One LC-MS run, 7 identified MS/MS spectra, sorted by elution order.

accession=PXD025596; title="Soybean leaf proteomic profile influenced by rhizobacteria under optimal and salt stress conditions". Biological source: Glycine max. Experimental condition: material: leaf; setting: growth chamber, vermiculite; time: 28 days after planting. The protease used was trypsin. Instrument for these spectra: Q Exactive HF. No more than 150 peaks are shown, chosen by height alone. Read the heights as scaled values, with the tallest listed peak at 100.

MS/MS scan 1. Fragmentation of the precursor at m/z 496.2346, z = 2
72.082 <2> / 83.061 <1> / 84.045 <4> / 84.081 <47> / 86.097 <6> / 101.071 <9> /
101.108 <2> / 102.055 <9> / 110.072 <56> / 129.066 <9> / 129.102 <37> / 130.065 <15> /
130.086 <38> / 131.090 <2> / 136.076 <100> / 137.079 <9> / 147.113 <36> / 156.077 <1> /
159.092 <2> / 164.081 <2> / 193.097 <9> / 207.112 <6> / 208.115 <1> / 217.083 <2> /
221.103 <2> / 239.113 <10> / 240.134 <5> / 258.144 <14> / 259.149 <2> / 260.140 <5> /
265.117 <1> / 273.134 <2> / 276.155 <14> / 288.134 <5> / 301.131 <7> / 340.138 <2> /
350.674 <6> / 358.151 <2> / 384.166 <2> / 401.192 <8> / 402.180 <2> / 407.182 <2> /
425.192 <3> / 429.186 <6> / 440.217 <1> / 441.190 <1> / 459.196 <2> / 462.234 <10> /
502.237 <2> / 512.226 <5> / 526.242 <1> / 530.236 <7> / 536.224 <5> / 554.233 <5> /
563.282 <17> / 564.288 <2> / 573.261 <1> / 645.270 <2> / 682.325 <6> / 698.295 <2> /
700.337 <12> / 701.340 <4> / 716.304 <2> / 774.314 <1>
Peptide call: AGYHTWEK (near certain)
Calculated monoisotopic mass: 990.4559 Da | Bond coverage: 6 of 7 | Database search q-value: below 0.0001
Annotated peaks: 147.113 y1; 276.155 y2; 462.234 y3; 563.282 y4; 700.337 y5; 350.674 y5++; 129.066 b2; 429.186 b4; 530.236 b5; 129.102 y1-H2O; 130.086 y1-NH3; 258.144 y2-H2O; 682.325 y5-H2O; 512.226 b5-H2O; 101.071 a2; 401.192 a4; 502.237 a5; 221.103 HT-H2O internal; 239.113 HT internal; 260.140 TW-CO internal; 273.134 YH-CO internal; 288.134 TW internal; 301.131 YH internal; 358.151 GYH internal; 407.182 HTW-H2O internal; 425.192 HTW internal; 459.196 GYHT internal; 554.233 HTWE internal; 84.045 immonium E-H2O; 84.081 immonium K-NH3; 101.108 immonium K; 102.055 immonium E; 110.072 immonium H; 136.076 immonium Y; 159.092 immonium W; 131.090 y1-NH3 iso1; 137.079 immonium Y iso1; 259.149 y2-H2O iso1; 564.288 y4 iso1; 701.340 y5 iso1

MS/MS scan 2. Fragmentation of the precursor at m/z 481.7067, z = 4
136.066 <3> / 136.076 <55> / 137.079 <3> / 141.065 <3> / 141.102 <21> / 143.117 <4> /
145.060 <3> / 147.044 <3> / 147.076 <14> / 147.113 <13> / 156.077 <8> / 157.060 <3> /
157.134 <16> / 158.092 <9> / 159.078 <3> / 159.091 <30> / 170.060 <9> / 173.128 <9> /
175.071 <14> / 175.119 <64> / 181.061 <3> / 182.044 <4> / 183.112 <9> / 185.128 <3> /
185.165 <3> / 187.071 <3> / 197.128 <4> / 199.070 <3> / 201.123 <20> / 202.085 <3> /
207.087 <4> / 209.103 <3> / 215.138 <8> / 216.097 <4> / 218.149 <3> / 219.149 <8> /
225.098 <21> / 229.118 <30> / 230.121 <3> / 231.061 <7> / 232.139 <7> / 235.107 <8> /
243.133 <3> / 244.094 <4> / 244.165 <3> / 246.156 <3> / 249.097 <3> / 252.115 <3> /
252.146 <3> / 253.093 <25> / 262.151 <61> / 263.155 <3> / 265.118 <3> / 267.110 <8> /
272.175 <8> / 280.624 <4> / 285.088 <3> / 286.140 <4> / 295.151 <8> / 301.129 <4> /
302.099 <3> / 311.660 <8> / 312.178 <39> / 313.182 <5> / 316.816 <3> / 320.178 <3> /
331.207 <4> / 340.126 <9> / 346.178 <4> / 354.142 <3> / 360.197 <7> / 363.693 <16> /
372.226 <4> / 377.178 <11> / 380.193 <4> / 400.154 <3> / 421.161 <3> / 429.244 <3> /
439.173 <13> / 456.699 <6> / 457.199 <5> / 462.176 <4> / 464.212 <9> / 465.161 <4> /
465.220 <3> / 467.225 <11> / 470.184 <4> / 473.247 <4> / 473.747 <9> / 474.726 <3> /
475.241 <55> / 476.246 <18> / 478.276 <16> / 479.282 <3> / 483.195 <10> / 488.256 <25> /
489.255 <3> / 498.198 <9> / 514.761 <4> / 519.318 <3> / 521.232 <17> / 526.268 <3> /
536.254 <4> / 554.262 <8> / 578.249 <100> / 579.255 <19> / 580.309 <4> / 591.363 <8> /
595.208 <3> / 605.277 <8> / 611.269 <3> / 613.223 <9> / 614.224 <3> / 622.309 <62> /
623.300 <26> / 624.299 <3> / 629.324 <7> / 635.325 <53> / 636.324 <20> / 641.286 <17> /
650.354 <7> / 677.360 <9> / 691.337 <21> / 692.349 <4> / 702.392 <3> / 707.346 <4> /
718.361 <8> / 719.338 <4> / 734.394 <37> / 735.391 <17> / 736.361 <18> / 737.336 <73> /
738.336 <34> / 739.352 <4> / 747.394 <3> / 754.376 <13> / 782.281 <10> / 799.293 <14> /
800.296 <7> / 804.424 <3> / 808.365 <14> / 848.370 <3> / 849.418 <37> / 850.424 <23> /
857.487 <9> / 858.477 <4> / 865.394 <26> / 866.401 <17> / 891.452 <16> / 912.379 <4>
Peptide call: IWDHSTGDM[+15.9949]GADFYHR (near certain)
Calculated monoisotopic mass: 1922.8006 Da | Bond coverage: 8 of 15 | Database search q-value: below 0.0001 | Organism: Glycine max
Annotated peaks: 175.119 y1; 312.178 y2; 475.241 y3; 622.309 y4; 311.660 y4++; 737.336 y5; 808.365 y6; 865.394 y7; 912.379 b8; 456.699 b8++; 158.092 y1-NH3; 295.151 y2-NH3; 605.277 y4-NH3; 848.370 y7-NH3; 272.175 a2; 244.094 GAD internal; 340.126 DHS internal; 439.173 WDH internal; 136.076 immonium Y; 159.091 immonium W; 137.079 immonium Y iso1; 313.182 y2 iso1; 457.199 b8++ iso1; 476.246 y3 iso1; 738.336 y5 iso1; 866.401 y7 iso1

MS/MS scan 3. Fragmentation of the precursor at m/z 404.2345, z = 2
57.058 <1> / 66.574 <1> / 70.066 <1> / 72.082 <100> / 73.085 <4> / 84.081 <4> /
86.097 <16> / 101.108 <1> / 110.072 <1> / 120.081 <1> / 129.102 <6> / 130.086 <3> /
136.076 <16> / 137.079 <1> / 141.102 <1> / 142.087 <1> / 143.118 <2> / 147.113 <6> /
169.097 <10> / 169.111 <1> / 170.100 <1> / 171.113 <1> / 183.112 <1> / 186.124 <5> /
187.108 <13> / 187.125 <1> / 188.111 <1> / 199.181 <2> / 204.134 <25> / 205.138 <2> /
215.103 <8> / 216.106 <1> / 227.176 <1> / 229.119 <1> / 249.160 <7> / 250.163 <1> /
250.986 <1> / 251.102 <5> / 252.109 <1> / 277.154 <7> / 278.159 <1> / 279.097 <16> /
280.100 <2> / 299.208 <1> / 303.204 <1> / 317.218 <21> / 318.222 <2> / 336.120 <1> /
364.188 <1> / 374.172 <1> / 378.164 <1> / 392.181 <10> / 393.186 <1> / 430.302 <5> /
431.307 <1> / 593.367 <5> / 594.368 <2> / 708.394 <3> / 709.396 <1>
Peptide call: VDYLLGK (near certain)
Calculated monoisotopic mass: 806.4538 Da | Bond coverage: 6 of 6 | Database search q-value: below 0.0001
Annotated peaks: 147.113 y1; 204.134 y2; 317.218 y3; 430.302 y4; 593.367 y5; 708.394 y6; 215.103 b2; 378.164 b3; 129.102 y1-H2O; 130.086 y1-NH3; 186.124 y2-H2O; 299.208 y3-H2O; 187.108 a2; 143.118 LG-CO internal; 171.113 LG internal; 199.181 LL-CO internal; 227.176 LL internal; 249.160 YL-CO internal; 251.102 DY-CO internal; 277.154 YL internal; 279.097 DY internal; 392.181 DYL internal; 72.082 immonium V; 84.081 immonium K-NH3; 86.097 immonium L/I; 101.108 immonium K; 136.076 immonium Y; 73.085 immonium V iso1; 137.079 immonium Y iso1; 187.125 y2-H2O iso1; 188.111 a2 iso1; 205.138 y2 iso1; 216.106 b2 iso1; 250.163 YL-CO internal iso1; 252.109 DY-CO internal iso1; 278.159 YL internal iso1; 280.100 DY internal iso1; 318.222 y3 iso1; 393.186 DYL internal iso1; 431.307 y4 iso1; 594.368 y5 iso1; 709.396 y6 iso1

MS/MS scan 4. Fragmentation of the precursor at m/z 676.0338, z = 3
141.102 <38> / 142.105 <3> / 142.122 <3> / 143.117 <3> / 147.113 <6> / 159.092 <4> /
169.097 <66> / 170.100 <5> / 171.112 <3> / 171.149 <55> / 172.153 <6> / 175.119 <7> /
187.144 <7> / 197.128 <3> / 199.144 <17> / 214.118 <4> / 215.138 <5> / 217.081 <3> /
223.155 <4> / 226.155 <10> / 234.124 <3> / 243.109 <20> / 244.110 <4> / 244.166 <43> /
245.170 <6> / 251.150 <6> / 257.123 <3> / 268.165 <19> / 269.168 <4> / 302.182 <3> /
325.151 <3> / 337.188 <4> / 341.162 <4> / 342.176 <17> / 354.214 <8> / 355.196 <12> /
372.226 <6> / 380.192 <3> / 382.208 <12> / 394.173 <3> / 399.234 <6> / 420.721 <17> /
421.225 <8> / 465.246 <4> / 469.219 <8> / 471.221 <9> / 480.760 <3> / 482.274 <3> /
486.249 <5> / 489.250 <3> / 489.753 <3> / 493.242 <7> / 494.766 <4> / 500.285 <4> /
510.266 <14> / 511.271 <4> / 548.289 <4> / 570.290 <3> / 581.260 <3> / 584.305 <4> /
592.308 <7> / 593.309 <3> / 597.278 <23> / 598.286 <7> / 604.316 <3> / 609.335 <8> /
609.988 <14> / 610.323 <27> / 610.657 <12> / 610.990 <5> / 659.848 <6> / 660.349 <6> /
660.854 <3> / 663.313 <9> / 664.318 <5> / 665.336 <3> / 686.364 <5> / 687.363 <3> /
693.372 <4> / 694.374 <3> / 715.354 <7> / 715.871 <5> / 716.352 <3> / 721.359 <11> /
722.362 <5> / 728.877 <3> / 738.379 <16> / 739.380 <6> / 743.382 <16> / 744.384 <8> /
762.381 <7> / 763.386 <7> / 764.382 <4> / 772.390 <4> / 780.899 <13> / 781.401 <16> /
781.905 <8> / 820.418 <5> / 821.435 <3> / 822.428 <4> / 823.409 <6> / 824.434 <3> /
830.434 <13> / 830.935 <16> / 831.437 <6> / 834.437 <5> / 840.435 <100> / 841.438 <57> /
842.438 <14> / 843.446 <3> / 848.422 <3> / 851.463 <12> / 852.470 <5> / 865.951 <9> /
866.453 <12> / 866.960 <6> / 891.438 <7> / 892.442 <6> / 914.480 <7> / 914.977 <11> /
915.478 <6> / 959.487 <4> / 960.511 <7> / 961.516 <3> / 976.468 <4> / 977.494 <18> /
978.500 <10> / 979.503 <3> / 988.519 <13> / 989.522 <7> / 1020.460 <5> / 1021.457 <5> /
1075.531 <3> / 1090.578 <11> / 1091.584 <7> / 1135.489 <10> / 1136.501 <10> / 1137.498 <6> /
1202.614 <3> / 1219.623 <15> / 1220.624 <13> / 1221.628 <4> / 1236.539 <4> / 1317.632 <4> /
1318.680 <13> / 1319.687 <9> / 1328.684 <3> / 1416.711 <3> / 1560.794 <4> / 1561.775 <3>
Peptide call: VVPAVNQVELHPGWQQPK (near certain)
Calculated monoisotopic mass: 2025.0796 Da | Bond coverage: 15 of 17 | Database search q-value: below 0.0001 | Organism: Glycine max
Annotated peaks: 147.113 y1; 244.166 y2; 372.226 y3; 500.285 y4; 686.364 y5; 743.382 y6; 840.435 y7; 420.721 y7++; 977.494 y8; 489.250 y8++; 1090.578 y9; 1219.623 y10; 1318.680 y11; 659.848 y11++; 1560.794 y13; 780.899 y13++; 830.434 y14++; 865.951 y15++; 914.480 y16++; 609.988 y16+++; 199.144 b2; 226.155 y2-H2O; 354.214 y3-H2O; 355.196 y3-NH3; 482.274 y4-H2O; 823.409 y7-NH3; 772.390 y13-NH3++; 821.435 y14-H2O++; 171.149 a2; 141.102 PA-CO internal; 143.117 AV-CO internal; 169.097 PA internal; 171.112 AV internal; 197.128 VP internal; 214.118 VN internal; 223.155 LH-CO internal; 243.109 NQ internal; 244.110 GW internal; 251.150 LH internal; 257.123 QQ internal; 268.165 VPA internal; 341.162 PGW internal; 342.176 VNQ internal; 380.192 ELH internal; 382.208 PAVN internal; 469.219 PGWQ internal; 471.221 NQVE internal; 510.266 PAVNQ internal; 597.278 PGWQQ internal; 609.335 PAVNQV internal; 159.092 immonium W; 142.105 PA-CO internal iso1; 170.100 PA internal iso1; 172.153 a2 iso1; 245.170 y2 iso1; 269.168 VPA internal iso1; 421.225 y7++ iso1; 489.753 y8++ iso1; 511.271 PAVNQ internal iso1; 598.286 PGWQQ internal iso1; 610.323 y16+++ iso1; 610.657 y16+++ iso2; 610.990 y16+++ iso3; 660.349 y11++ iso1; 660.854 y11++ iso2; 687.363 y5 iso1; 744.384 y6 iso1; 781.401 y13++ iso1; 781.905 y13++ iso2; 830.935 y14++ iso1; 831.437 y14++ iso2; 841.438 y7 iso1; 842.438 y7 iso2; 843.446 y7 iso3; 866.453 y15++ iso1; 866.960 y15++ iso2; 914.977 y16++ iso1; 915.478 y16++ iso2; 978.500 y8 iso1; 979.503 y8 iso2; 1091.584 y9 iso1; 1220.624 y10 iso1; 1221.628 y10 iso2; 1319.687 y11 iso1

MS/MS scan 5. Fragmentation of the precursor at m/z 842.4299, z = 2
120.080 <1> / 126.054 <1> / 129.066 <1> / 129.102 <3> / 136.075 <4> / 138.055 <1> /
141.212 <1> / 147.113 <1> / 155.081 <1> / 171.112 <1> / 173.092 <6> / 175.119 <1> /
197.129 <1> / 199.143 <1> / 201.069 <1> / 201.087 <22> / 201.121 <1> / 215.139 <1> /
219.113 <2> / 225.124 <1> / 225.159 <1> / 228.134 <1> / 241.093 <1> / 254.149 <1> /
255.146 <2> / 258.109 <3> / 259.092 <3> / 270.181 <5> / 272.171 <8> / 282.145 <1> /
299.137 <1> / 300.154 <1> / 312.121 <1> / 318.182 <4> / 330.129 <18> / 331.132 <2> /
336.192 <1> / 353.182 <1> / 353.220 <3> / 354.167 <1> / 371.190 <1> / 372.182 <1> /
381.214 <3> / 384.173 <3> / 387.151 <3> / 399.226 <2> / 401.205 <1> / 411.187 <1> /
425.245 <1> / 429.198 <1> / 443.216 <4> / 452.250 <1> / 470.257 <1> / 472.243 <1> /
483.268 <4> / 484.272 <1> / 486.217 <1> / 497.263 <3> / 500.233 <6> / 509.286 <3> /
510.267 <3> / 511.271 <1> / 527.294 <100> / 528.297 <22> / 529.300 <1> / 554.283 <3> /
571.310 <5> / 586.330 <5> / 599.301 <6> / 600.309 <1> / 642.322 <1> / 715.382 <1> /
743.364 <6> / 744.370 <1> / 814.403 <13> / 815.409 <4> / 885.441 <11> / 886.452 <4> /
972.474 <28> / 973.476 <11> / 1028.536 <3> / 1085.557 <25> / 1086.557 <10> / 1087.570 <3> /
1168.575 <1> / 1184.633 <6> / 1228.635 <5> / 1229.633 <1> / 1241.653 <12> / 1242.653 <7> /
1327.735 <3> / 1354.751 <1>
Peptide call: AEELGVLSAATDPGTPR (near certain)
Calculated monoisotopic mass: 1682.8475 Da | Bond coverage: 13 of 16 | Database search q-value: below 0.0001 | Organism: Glycine max
Annotated peaks: 175.119 y1; 272.171 y2; 527.294 y5; 642.322 y6; 743.364 y7; 814.403 y8; 885.441 y9; 972.474 y10; 1085.557 y11; 1184.633 y12; 1241.653 y13; 1354.751 y14; 201.087 b2; 330.129 b3; 443.216 b4; 500.233 b5; 599.301 b6; 255.146 y2-NH3; 509.286 y5-H2O; 510.267 y5-NH3; 312.121 b3-H2O; 173.092 a2; 472.243 a5; 571.310 a6; 155.081 PG internal; 171.112 LG internal; 201.121 LS internal; 259.092 EE internal; 270.181 LGV internal; 282.145 ELG-H2O internal; 300.154 ELG internal; 353.182 PGTP internal; 399.226 ELGV internal; 429.198 EELG internal; 331.132 b3 iso1; 511.271 y5-NH3 iso1; 528.297 y5 iso1; 529.300 y5 iso2; 600.309 b6 iso1; 744.370 y7 iso1; 815.409 y8 iso1; 886.452 y9 iso1; 973.476 y10 iso1; 1086.557 y11 iso1; 1087.570 y11 iso2; 1242.653 y13 iso1

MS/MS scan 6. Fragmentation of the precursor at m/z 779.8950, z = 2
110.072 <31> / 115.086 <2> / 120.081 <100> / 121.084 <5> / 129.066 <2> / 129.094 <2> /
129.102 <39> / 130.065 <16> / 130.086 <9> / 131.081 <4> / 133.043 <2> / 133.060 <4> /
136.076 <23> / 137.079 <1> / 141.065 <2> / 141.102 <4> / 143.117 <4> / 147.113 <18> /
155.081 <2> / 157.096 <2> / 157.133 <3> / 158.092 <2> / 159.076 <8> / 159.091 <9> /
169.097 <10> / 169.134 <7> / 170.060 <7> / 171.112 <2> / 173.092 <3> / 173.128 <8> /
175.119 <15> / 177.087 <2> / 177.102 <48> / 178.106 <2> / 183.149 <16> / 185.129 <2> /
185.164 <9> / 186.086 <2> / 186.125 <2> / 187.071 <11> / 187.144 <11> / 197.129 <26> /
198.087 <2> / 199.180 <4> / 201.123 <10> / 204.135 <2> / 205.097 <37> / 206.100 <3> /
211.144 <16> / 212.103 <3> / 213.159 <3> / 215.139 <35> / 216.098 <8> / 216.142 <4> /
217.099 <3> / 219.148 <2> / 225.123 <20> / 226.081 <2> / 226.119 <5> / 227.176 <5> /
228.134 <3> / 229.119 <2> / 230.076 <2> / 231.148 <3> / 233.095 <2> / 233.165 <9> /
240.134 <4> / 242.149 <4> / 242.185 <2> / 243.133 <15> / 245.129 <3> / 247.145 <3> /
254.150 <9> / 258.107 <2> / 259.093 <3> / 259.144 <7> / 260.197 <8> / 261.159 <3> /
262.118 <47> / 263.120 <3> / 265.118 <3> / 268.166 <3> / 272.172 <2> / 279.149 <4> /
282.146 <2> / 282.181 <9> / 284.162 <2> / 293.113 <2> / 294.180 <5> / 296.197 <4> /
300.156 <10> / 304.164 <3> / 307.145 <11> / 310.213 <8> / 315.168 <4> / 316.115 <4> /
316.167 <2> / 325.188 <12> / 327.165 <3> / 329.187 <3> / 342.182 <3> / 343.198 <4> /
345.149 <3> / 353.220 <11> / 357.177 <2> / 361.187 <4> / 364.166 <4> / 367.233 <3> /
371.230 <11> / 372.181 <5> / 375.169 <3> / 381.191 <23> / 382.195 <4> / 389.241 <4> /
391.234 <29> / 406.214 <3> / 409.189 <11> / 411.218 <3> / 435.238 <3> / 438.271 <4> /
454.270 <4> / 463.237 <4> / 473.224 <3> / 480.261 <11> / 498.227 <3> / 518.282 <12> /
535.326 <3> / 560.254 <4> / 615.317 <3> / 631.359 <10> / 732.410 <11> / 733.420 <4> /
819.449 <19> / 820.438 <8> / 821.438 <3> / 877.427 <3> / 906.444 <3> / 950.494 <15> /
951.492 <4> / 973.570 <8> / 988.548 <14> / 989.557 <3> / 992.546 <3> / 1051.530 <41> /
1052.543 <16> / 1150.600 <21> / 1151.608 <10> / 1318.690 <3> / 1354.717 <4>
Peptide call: GFGFVTMSTLEELK (near certain)
Calculated monoisotopic mass: 1557.7749 Da | Bond coverage: 12 of 13 | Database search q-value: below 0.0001
Annotated peaks: 147.113 y1; 260.197 y2; 389.241 y3; 518.282 y4; 631.359 y5; 732.410 y6; 819.449 y7; 950.494 y8; 1051.530 y9; 1150.600 y10; 1354.717 y12; 205.097 b2; 262.118 b3; 409.189 b4; 129.102 y1-H2O; 130.086 y1-NH3; 242.185 y2-H2O; 371.230 y3-H2O; 177.102 a2; 381.191 a4; 304.164 GFV internal; 473.224 TLEE internal; 120.081 immonium F; 121.084 immonium F iso1; 178.106 a2 iso1; 206.100 b2 iso1; 263.120 b3 iso1; 382.195 a4 iso1; 951.492 y8 iso1; 1052.543 y9 iso1; 1151.608 y10 iso1

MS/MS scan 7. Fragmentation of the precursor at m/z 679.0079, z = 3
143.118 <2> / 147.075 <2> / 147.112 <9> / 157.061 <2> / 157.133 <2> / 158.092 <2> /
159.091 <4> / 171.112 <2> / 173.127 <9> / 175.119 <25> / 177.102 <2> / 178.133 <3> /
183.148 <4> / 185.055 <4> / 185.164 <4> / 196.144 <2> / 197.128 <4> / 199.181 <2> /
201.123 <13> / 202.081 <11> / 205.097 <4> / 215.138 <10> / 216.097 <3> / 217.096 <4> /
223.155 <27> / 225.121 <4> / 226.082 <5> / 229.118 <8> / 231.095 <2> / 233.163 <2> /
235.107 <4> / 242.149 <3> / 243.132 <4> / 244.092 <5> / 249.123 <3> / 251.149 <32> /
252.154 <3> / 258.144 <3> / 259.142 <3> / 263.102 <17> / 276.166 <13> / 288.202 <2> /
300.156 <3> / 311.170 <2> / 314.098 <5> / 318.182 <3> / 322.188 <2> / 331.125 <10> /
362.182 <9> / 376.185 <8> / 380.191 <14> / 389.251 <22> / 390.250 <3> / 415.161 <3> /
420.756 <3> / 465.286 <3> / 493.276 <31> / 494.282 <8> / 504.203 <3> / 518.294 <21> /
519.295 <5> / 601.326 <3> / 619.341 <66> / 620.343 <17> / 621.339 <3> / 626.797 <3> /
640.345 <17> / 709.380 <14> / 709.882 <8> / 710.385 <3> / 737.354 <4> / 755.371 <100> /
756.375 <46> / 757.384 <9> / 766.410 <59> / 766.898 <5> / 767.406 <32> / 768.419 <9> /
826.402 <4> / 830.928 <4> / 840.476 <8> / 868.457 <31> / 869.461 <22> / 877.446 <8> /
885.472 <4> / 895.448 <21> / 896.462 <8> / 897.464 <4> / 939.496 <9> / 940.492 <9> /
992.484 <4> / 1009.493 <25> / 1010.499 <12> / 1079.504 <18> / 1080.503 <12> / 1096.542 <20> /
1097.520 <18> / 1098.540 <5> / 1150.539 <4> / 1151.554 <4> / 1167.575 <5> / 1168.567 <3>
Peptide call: HIELFDLASNEFTELTR (near certain)
Calculated monoisotopic mass: 2034.0058 Da | Bond coverage: 15 of 16 | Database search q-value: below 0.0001 | Organism: Glycine max
Annotated peaks: 175.119 y1; 276.166 y2; 389.251 y3; 518.294 y4; 619.341 y5; 766.410 y6; 895.448 y7; 1009.493 y8; 1167.575 y10; 251.149 b2; 380.191 b3; 493.276 b4; 640.345 b5; 755.371 b6; 868.457 b7; 939.496 b8; 158.092 y1-NH3; 259.142 y2-NH3; 601.326 y5-H2O; 877.446 y7-H2O; 1079.504 y9-NH3; 1150.539 y10-NH3; 362.182 b3-H2O; 737.354 b6-H2O; 626.797 b11-NH3++; 223.155 a2; 197.128 LT-H2O internal; 201.123 DL-CO internal; 202.081 SN internal; 215.138 LT internal; 216.097 NE-CO internal; 225.121 IE-H2O internal; 226.082 NE-H2O internal; 229.118 DL internal; 235.107 FD-CO internal; 243.132 IE internal; 244.092 NE internal; 249.123 FT internal; 263.102 FD internal; 300.156 DLA internal; 331.125 SNE internal; 376.185 LFD internal; 252.154 b2 iso1; 390.250 y3 iso1; 494.282 b4 iso1; 519.295 y4 iso1; 620.343 y5 iso1; 756.375 b6 iso1; 757.384 b6 iso2; 869.461 b7 iso1; 940.492 b8 iso1; 1010.499 y8 iso1; 1080.503 y9-NH3 iso1